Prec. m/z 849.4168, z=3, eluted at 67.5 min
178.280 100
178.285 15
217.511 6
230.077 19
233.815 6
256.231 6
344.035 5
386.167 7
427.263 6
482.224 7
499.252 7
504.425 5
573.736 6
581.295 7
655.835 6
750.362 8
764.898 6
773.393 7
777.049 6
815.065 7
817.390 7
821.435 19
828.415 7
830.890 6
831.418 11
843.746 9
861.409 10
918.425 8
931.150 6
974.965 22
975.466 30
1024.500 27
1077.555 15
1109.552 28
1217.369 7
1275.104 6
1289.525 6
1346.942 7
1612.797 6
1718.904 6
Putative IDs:
1) DNVGLVLDSFHFHAM[Oxidation]GSNIESLK (0.90)
Elemental formula: C112H172N30O36S; Monoisotopic mass: 2545.2271 Da; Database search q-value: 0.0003; Organism: Bacillus subtilis; Residues the ladder does not order: D1-N2, D8-S9, F10-K23
Identified fragments:
178.280 100 ?
178.285 15 ?
217.511 6 ?
230.077 19 b2
233.815 6 ?
256.231 6 ?
344.035 5 ?
386.167 7 b4
427.263 6 ?
482.224 7 b5-NH3
499.252 7 b5
504.425 5 ?
573.736 6 ?
581.295 7 b6-NH3
655.835 6 ?
750.362 8 ?
764.898 6 ?
773.393 7 ?
777.049 6 ?
815.065 7 ?
817.390 7 y14^2
821.435 19 ?
828.415 7 ?
830.890 6 ?
831.418 11 ?
843.746 9 parent-NH3^3
861.409 10 ?
918.425 8 y16^2
931.150 6 ?
974.965 22 y17^2
975.466 30 y17^2 13C
1024.500 27 y18^2
1077.555 15 y20-CH4SO^2
1109.552 28 y20^2
1217.369 7 ?
1275.104 6 ?
1289.525 6 ?
1346.942 7 ?
1612.797 6 ?
1718.904 6 ?

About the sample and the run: Species: Bacillus subtilis subsp. subtilis str. 168. Conditions of this sample: strain: 168; material: cells, soluble proteome; treatment: in-cell crosslinking with DSSO; extract: crosslinked peptides enriched by cation exchange and size exclusion chromatography. The digesting enzyme was trypsin. The instrument in this experiment was Orbitrap Fusion Lumos.